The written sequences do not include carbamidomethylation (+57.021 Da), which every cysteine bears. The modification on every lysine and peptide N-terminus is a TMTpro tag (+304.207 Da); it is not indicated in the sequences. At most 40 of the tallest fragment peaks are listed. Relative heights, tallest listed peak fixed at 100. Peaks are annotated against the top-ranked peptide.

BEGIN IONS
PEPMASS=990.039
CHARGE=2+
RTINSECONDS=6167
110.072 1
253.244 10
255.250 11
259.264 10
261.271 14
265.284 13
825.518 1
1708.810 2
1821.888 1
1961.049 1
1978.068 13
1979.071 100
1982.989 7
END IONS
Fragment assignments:
825.518 y5
1979.071 prec
Possible identities:
#1 YGESGEQVAGFVK | about even

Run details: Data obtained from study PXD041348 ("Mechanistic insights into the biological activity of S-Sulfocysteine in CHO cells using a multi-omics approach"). The sample analysed here came from Cricetulus griseus. Sample details: run type: fraction series; strain: CHO-K1 GS; material: cells; extract: tryptic peptides, high pH reversed-phase fraction; fraction: fraction 2. The digesting enzyme was trypsin. Analysis was carried out on timsTOF Pro.